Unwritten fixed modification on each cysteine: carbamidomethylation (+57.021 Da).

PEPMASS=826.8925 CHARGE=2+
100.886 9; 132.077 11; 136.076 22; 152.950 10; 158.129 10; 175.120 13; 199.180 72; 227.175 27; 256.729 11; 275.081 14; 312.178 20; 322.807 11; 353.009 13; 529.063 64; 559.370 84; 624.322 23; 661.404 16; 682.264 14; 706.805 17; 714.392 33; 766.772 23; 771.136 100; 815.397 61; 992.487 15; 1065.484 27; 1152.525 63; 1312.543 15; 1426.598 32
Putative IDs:
- LINCSSYSSSEIHR (prob. 99%)
Modifications: only the fixed ones
Chemical formula: C68H109N21O25S
Error: +4.9 ppm
Protein's organism: Trypanosoma brucei
Observed mass: 1651.770 Da
Fragment annotation: 175.120 -> y1, 312.178 -> y2, 815.397 -> y7, 1065.484 -> y9, 1152.525 -> y10, 1312.543 -> y11, 1426.598 -> y12, 227.175 -> b2, 199.180 -> a2, 275.081 -> internal NC, 136.076 -> Y immonium

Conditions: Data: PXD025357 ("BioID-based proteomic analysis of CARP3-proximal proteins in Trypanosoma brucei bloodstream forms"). Sample: Trypanosoma brucei. Sample conditions: material: cells; time: bloodstream form. Proteins were proteolysed with trypsin. Acquisition instrument: Q Exactive. Charge deconvolution was applied to those fragments whose charge was readable.